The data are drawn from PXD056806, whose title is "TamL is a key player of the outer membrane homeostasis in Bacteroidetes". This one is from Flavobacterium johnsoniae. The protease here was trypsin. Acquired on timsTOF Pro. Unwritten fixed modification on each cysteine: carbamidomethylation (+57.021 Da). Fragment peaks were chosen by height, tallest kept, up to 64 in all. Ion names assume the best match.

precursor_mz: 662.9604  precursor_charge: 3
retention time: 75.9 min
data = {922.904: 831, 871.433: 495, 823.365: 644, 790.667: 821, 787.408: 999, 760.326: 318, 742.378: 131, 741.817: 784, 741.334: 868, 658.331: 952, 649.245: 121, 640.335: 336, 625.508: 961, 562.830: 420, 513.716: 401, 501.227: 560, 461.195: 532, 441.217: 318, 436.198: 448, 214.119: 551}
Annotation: 787.408 y6, 741.334 y11++, 922.904 y14++, 214.119 b3, 640.335 y5
Assignment: AAAEYFMDDWFENHLK
Conf.: good
Other candidates: none
Monoisotopic mass: 1985.8618 Da; Error: -1.2 ppm; Bond coverage: 5 of 15; Protein match: protein-tyrosine-phosphatase (SAMN05444388_102574, A0A1M5JK53); Neutral mass: 1985.859 Da